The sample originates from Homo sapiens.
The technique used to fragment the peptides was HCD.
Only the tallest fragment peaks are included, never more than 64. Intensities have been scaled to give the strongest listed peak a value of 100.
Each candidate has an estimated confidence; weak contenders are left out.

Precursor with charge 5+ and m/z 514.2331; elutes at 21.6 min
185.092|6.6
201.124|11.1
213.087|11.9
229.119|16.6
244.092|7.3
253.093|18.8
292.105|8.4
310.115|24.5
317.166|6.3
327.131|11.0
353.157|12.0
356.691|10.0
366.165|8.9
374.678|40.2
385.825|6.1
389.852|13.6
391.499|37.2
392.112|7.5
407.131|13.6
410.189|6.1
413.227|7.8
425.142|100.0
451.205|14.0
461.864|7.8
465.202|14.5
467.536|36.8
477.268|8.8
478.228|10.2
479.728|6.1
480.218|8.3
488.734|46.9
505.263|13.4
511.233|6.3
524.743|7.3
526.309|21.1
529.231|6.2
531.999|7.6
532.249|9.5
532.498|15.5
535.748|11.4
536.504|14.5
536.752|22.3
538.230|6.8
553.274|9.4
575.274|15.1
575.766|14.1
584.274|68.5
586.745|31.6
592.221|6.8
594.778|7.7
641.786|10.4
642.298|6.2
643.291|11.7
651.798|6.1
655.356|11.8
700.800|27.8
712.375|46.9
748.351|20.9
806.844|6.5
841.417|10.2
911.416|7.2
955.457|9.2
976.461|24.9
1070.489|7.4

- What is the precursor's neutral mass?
  2566.129 Da, calculated as (m/z − 1.00728) × 5.

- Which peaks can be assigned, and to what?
  185.09: int. DP-CO; 201.12: int. DL-CO; 213.09: int. DP; 229.12: int. DL; 244.09: int. QD; 253.09: int. HD; 292.11: b(3)-H2O; 310.12: b(3); 327.13: int. PDN; 353.16: b(10)³⁺; 356.69: y(6)²⁺; 389.85: y(10)³⁺; 391.50: b(11)³⁺; 407.13: b(4)-H2O; 413.23: y(3); 425.14: b(4); 465.20: b(9)²⁺; 467.54: b(13)³⁺; 505.26: int. PGRGH; 526.31: y(4); 529.23: b(10)²⁺; 535.75: y(9)²⁺; 538.23: b(15)³⁺; 575.27: y(10)-H2O²⁺; 575.77: y(10)-NH3²⁺; 584.27: y(10)²⁺; 586.75: b(11)²⁺; 641.79: y(11)²⁺; 643.29: b(12)²⁺; 655.36: y(5); 700.80: b(13)²⁺; 712.38: y(6); 806.84: b(15)²⁺; 841.42: y(7); 955.46: y(8); 1070.49: y(9)

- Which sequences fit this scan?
  N[+0.9840]GHDPGRGHQDLDPDNEGELRHT
Confidence: 99%